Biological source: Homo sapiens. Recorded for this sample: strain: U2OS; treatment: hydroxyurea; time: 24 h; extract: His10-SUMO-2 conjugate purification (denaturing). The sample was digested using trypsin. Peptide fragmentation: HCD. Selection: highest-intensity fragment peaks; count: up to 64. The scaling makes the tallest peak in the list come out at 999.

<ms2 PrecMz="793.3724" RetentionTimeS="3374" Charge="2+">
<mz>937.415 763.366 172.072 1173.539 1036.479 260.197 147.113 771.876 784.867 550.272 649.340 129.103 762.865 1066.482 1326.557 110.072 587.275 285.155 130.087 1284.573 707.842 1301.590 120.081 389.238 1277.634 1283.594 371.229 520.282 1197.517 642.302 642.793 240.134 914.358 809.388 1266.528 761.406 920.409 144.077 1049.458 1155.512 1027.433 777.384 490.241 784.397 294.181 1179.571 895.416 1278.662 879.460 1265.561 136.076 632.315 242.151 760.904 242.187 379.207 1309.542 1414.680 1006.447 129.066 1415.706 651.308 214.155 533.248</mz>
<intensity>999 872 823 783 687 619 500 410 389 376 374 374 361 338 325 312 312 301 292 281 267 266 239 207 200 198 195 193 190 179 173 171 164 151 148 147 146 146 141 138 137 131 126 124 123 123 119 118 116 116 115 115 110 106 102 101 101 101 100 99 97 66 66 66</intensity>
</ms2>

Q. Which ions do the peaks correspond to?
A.
- 147.11: y1 +K
- 260.20: y2 +L
- 389.24: y3 +E
- 520.28: y4 +M
- 777.38: y6 +QE
- 1036.48: y8 +VC(+57.02)
- 1173.54: y9 +H
- 587.28: y9 2+
- 1301.59: y10 +Q
- 651.31: y10 2+
- 1414.68: y11 +I
- 707.84: y11 2+
- 172.07: b1 +(+43.01)-Q
- 285.16: b2 +I
- 550.27: b4 +QH
- 649.34: b5 +V
- 809.39: b6 +C(+57.02)
- 937.42: b7 +Q
- 1066.48: b8 +E
- 1197.52: b9 +M
- 1326.56: b10 +E
- 129.10: y1-H2O
- 130.09: y1-NH3
- 242.19: y2-H2O
- 371.23: y3-H2O
- 1155.51: y9-H2O
- 1283.59: y10-H2O
- 1284.57: y10-NH3
- 642.30: y10-H2O 2+
- 642.79: y10-NH3 2+
- 533.25: b4-NH3
- 632.32: b5-NH3
- 920.41: b7-NH3
- 1049.46: b8-NH3
- 1309.54: b10-NH3
- 144.08: a1
- 784.87: p-NH3 2+
- 214.16: internal-IQ-CO
- 242.15: internal-IQ
- 379.21: internal-IQH
- 110.07: immonium H

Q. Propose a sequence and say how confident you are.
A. (+43.01)-QIQHVC(+57.02)QEMELK
Posterior probability: 0.90

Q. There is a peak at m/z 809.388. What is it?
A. mz=809.388; ion=b6; description=the first 6 residues (QIQHVC), charge 1+

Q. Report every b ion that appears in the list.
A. b1, b2, b4, b5, b6, b7, b8, b9 and b10.